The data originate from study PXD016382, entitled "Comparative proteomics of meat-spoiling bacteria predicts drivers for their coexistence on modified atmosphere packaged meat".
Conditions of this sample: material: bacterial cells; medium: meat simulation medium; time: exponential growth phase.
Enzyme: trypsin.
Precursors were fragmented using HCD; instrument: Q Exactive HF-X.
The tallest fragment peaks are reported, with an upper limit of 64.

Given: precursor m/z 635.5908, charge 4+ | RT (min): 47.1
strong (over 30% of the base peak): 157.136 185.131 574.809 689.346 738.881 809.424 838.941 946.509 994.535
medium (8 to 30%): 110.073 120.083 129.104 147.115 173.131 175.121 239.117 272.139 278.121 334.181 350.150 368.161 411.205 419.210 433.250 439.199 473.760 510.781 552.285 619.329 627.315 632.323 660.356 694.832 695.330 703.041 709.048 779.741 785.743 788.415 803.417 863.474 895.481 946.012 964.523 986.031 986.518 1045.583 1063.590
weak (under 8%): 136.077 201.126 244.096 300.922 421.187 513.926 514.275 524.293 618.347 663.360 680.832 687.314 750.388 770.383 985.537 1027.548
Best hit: LAETHPTLTVVNDQFGRPTWTR
Probability correct: 99%
PTMs: none
Chemical formula: C113H175N33O34
Calculated monoisotopic mass: 2538.2979 Da
Precursor error: +14.2 ppm
Matched intensity: 79%
Bond coverage: 15 of 21
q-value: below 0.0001
Protein: dTDP-4-dehydrorhamnose reductase (rfbD, A0A2R7ZYF1)
Measured neutral mass: 2538.334 Da
Order not shown by the fragments: E3-T4, F15-R17, P18-T21
Assigned peaks: Imm-H at 110.073, Imm-F at 120.083, a2 at 157.136, int. TV-CO at 173.131, y1 at 175.121, b2 at 185.131, int. TV at 201.126, int. TH at 239.117, int. DQ at 244.096, int. ETH-H2O at 350.150, int. ETH at 368.161, int. AETH at 439.199, b9-H2O 2+ at 473.760, y8 2+ at 510.781, a5 at 524.293, b5 at 552.285, y9 2+ at 574.809, y10 2+ at 632.323, y5 at 660.356, y17 3+ at 663.360, y11-NH3 2+ at 680.832, y11 2+ at 689.346, y18 3+ at 709.048, y12 2+ at 738.881, b7 at 750.388, y20 3+ at 785.743, y13 2+ at 788.415, y21 3+ at 809.424, y14 2+ at 838.941, b8 at 863.474, y15 2+ at 895.481, y16 2+ at 946.012, b9-H2O at 946.509, b9 at 964.523, y17-H2O 2+ at 985.537, y17-H2O 2+ iso1 at 986.031, y17 2+ at 994.535, b10-H2O at 1045.583, b10 at 1063.590